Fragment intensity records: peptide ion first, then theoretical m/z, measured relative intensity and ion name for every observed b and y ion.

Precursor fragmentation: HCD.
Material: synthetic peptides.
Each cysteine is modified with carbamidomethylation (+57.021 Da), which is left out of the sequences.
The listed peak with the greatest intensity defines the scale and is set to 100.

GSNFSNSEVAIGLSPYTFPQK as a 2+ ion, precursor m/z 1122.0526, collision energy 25
moz=147.113 intensity=2 ion=y1
moz=259.104 intensity=4 ion=b3
moz=275.171 intensity=2 ion=y2
moz=372.224 intensity=51 ion=y3
moz=406.172 intensity=6 ion=b4
moz=493.204 intensity=3 ion=b5
moz=519.293 intensity=15 ion=y4
moz=607.247 intensity=4 ion=b6
moz=620.340 intensity=9 ion=y5
moz=694.279 intensity=4 ion=b7
moz=783.404 intensity=1 ion=y6
moz=823.322 intensity=6 ion=b8
moz=880.456 intensity=39 ion=y7
moz=922.390 intensity=11 ion=b9
moz=967.488 intensity=43 ion=y8
moz=993.427 intensity=10 ion=b10
moz=1080.572 intensity=10 ion=y9
moz=1106.511 intensity=20 ion=b11
moz=1137.594 intensity=100 ion=y10
moz=1163.533 intensity=4 ion=b12
moz=1250.678 intensity=34 ion=y11
moz=1276.617 intensity=8 ion=b13
moz=1321.715 intensity=45 ion=y12
moz=1363.649 intensity=5 ion=b14
moz=1420.783 intensity=23 ion=y13
moz=1549.826 intensity=7 ion=y14
moz=1636.858 intensity=9 ion=y15
moz=1750.901 intensity=6 ion=y16
moz=1837.933 intensity=6 ion=y17
moz=1871.881 intensity=2 ion=b18

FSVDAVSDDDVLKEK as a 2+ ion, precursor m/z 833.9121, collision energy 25
moz=147.113 intensity=6 ion=y1
moz=235.108 intensity=19 ion=b2
moz=276.155 intensity=13 ion=y2
moz=334.176 intensity=2 ion=b3
moz=404.250 intensity=17 ion=y3
moz=449.203 intensity=22 ion=b4
moz=517.334 intensity=12 ion=y4
moz=520.240 intensity=21 ion=b5
moz=524.761 intensity=2 ion=y9²⁺
moz=574.296 intensity=7 ion=y10²⁺
moz=609.814 intensity=9 ion=y11²⁺
moz=616.403 intensity=10 ion=y5
moz=619.309 intensity=13 ion=b6
moz=667.328 intensity=28 ion=y12²⁺
moz=706.341 intensity=3 ion=b7
moz=716.862 intensity=43 ion=y13²⁺
moz=731.430 intensity=9 ion=y6
moz=760.378 intensity=20 ion=y14²⁺
moz=821.368 intensity=5 ion=b8
moz=846.457 intensity=15 ion=y7
moz=936.395 intensity=2 ion=b9
moz=961.484 intensity=17 ion=y8
moz=1048.516 intensity=100 ion=y9
moz=1051.422 intensity=4 ion=b10
moz=1147.584 intensity=43 ion=y10
moz=1150.490 intensity=2 ion=b11
moz=1218.621 intensity=23 ion=y11
moz=1263.574 intensity=4 ion=b12
moz=1333.648 intensity=26 ion=y12
moz=1391.669 intensity=2 ion=b13
moz=1432.717 intensity=5 ion=y13
moz=1519.749 intensity=1 ion=y14
moz=1520.712 intensity=5 ion=b14

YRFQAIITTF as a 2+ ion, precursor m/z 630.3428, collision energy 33
moz=166.086 intensity=47 ion=y1
moz=267.134 intensity=49 ion=y2
moz=320.172 intensity=5 ion=b2
moz=333.672 intensity=7 ion=b5²⁺
moz=368.182 intensity=5 ion=y3
moz=390.214 intensity=6 ion=b6²⁺
moz=446.756 intensity=2 ion=b7²⁺
moz=497.279 intensity=5 ion=b8²⁺
moz=595.299 intensity=10 ion=b4
moz=666.336 intensity=54 ion=b5
moz=779.420 intensity=100 ion=b6
moz=892.504 intensity=67 ion=b7
moz=993.552 intensity=32 ion=b8
moz=1094.599 intensity=11 ion=b9

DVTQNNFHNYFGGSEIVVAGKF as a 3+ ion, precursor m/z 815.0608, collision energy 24
moz=166.086 intensity=34 ion=y1
moz=215.103 intensity=75 ion=b2
moz=294.181 intensity=13 ion=y2
moz=316.150 intensity=27 ion=b3
moz=351.203 intensity=45 ion=y3
moz=422.240 intensity=66 ion=y4
moz=444.209 intensity=7 ion=b4
moz=521.308 intensity=57 ion=y5
moz=558.252 intensity=8 ion=b5
moz=605.827 intensity=10 ion=y12²⁺
moz=617.268 intensity=41 ion=b10²⁺
moz=620.377 intensity=45 ion=y6
moz=690.802 intensity=14 ion=b11²⁺
moz=719.313 intensity=8 ion=b12²⁺
moz=733.461 intensity=27 ion=y7
moz=791.339 intensity=11 ion=b14²⁺
moz=812.910 intensity=24 ion=y15²⁺
moz=855.861 intensity=25 ion=b15²⁺
moz=862.503 intensity=16 ion=y8
moz=886.444 intensity=22 ion=y16²⁺
moz=912.403 intensity=18 ion=b16²⁺
moz=943.465 intensity=25 ion=y17²⁺
moz=961.937 intensity=17 ion=b17²⁺
moz=1000.487 intensity=77 ion=y18²⁺
moz=1006.557 intensity=19 ion=y10
moz=1011.471 intensity=9 ion=b18²⁺
moz=1063.578 intensity=71 ion=y11
moz=1070.465 intensity=11 ion=b9
moz=1115.040 intensity=100 ion=y20²⁺
moz=1139.548 intensity=14 ion=b21²⁺
moz=1210.647 intensity=21 ion=y12
moz=1233.528 intensity=14 ion=b10

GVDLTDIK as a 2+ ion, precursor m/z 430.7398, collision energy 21
moz=147.113 intensity=2 ion=y1
moz=157.097 intensity=33 ion=b2
moz=260.197 intensity=8 ion=y2
moz=272.124 intensity=11 ion=b3
moz=295.181 intensity=1 ion=y5²⁺
moz=352.695 intensity=1 ion=y6²⁺
moz=375.224 intensity=2 ion=y3
moz=385.208 intensity=2 ion=b4
moz=402.229 intensity=2 ion=y7²⁺
moz=476.271 intensity=12 ion=y4
moz=486.256 intensity=1 ion=b5
moz=589.356 intensity=12 ion=y5
moz=601.283 intensity=1 ion=b6
moz=704.383 intensity=100 ion=y6
moz=714.367 intensity=1 ion=b7

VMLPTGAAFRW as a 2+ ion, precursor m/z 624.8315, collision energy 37
moz=205.097 intensity=2 ion=y1
moz=231.116 intensity=53 ion=b2
moz=344.200 intensity=1 ion=b3
moz=361.198 intensity=2 ion=y2
moz=404.709 intensity=1 ion=y7²⁺
moz=441.253 intensity=1 ion=b4
moz=453.235 intensity=17 ion=y8²⁺
moz=508.267 intensity=4 ion=y3
moz=509.777 intensity=1 ion=y9²⁺
moz=579.304 intensity=9 ion=y4
moz=650.341 intensity=7 ion=y5
moz=707.362 intensity=37 ion=y6
moz=808.410 intensity=44 ion=y7
moz=905.463 intensity=100 ion=y8
moz=1018.547 intensity=15 ion=y9
moz=1149.587 intensity=3 ion=y10